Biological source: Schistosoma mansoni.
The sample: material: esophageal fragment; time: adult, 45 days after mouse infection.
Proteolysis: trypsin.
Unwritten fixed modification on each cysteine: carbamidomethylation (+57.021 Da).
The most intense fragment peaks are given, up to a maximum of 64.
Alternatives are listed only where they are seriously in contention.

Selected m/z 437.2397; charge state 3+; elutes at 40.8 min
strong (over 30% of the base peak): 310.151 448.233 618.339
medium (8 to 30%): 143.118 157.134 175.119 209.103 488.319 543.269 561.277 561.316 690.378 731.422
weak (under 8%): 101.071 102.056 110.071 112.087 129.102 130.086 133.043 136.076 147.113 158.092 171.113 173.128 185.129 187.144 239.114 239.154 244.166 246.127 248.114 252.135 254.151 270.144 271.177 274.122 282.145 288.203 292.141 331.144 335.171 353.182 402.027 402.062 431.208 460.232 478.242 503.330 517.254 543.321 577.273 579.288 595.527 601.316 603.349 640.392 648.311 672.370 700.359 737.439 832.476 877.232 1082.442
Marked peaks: y5 = 618.339, y3 = 448.233, b3 = 310.151, b6-H2O = 561.277, b2 = 209.103, y1 = 175.119, y4 = 561.316, int. LG-CO = 143.118, y6 = 731.422, H immonium = 110.071, C(cam) immonium = 133.043, b5 = 478.242, int. GLC = 331.144, y2 = 288.203, int. LC-CO = 246.127, y3-NH3 = 431.208, b3-H2O = 292.141, y2-NH3 = 271.177, int. TPA-H2O = 252.135, int. TPA = 270.144, int. LG = 171.113, y1-NH3 = 158.092, int. LC = 274.122, b6 = 579.288, b5-H2O = 460.232, int. HT = 239.114, R-NH3 immonium = 112.087, y5-NH3 = 601.316, y7 = 832.476
Best hit: AHTPATLGLCLR
Reliability: near certain
Molecular formula: C56H96N18O16S
Order taken from the database: A1-H2, P4-A5